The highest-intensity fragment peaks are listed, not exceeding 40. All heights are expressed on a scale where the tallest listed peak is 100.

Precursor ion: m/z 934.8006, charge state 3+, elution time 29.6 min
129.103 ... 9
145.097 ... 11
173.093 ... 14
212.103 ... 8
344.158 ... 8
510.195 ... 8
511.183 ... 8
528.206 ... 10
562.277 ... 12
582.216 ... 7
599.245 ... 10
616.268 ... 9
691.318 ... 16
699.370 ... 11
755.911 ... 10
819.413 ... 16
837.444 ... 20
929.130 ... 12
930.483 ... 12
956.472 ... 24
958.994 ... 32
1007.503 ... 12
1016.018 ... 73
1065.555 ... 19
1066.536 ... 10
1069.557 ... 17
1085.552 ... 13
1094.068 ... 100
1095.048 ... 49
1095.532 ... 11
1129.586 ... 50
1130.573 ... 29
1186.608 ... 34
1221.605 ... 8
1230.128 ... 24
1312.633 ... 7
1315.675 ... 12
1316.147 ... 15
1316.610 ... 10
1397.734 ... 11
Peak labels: 562.28: y4, 691.32: y5, 819.41: y6, 956.47: y7, 1069.56: y8, 1397.73: y11, 699.37: y11++, 755.91: y12++, 837.44: y13++, 930.48: y14++, 958.99: y15++, 1016.02: y16++, 1065.56: y17++, 1094.07: y18++, 1129.59: y19++, 1186.61: y20++, 1230.13: y21++, 173.09: b2, 344.16: b4, 616.27: b7, 1007.50: y16-NH3++, 1085.55: y18-NH3++, 1221.61: y21-NH3++, 212.10: b3-H2O, 528.21: b6-NH3, 599.25: b7-NH3, 145.10: a2, 929.13: prec-NH3+++
Peptide matches:
1. ATGNSNAGVNGWYLSQILHKEYHSR 0.50
2. ATGNSNAGVNGWYLSQLLHKEYHSR 0.50
Precursor neutral mass: 2801.380 Da

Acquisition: Species in the dataset: Nitratidesulfovibrio vulgaris str. Hildenborough and Methanococcus maripaludis S2. Enzyme: trypsin. How were the spectra acquired? On Orbitrap Exploris 480, using HCD.